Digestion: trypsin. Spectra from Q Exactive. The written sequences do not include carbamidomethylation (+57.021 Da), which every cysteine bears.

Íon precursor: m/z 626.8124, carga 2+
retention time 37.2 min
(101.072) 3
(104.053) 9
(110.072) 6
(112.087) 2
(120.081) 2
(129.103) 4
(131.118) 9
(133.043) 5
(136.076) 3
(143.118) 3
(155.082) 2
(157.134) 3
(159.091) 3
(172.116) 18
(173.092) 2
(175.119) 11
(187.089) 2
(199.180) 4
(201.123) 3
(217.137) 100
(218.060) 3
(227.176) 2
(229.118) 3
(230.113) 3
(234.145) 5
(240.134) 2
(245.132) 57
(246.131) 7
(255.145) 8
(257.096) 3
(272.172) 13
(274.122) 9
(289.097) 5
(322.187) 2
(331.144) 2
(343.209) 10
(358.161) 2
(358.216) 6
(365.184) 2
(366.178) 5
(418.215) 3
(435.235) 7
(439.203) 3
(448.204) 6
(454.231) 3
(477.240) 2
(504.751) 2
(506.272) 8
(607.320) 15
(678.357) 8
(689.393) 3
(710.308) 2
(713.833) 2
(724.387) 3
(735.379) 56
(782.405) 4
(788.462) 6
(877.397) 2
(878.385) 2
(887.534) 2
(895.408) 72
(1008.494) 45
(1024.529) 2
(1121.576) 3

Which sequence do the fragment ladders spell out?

Since the precursor at m/z 626.8124 has charge 2+, its neutral mass is 1251.610 Da.

y series, read from the C-terminus, beginning at water plus a proton (19.018):
y1 175.119: +156.101 = R
y2 272.172: +97.053 = P
y3 435.235: +163.063 = Y
y4 506.272: +71.037 = A
y5 607.320: +101.048 = T
y6 678.357: +71.037 = A
y7 735.379: +57.022 = G
y8 895.408: +160.029 = C(+57.02)
y9 1008.494: +113.086 = L/I
y10 1121.576: +113.082 = L/I
The gap from the last y ion to the whole peptide (MH+) is 131.04, which corresponds to M

From a start of one proton (1.007), the b ions read from the N-terminal end:
b2 245.132: +244.125 = perhaps F + P, or L/I + M (order unknown)
b3 358.216: +113.084 = L/I

It matches MIICGATAYPR, which is 1251.610 Da by calculation. The mass differences alone cannot distinguish L from I.

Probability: 99%
Matched peaks: a2 at 217.137; y8 at 895.408; b2 at 245.132; y7 at 735.379; y9 at 1008.494; y5 at 607.320; y2 at 272.172; y1 at 175.119; internal-IC at 274.122; imm M at 104.053; y4 at 506.272; y6 at 678.357; y2-NH3 at 255.145; y3 at 435.235; y8^2 at 448.204; b3 at 358.216; internal-CGA at 289.097; imm C(cam) at 133.043; internal-II-CO at 199.180; imm Y at 136.076; y8-H2O^2 at 439.203; internal-CG at 218.060; internal-GAT at 230.113; y10 at 1121.576; internal-AT at 173.092; y8-NH3 at 878.385; internal-ICG at 331.144; internal-II at 227.176; y9^2 at 504.751; imm R-NH3 at 112.087; internal-AT-H2O at 155.082; y8-H2O at 877.397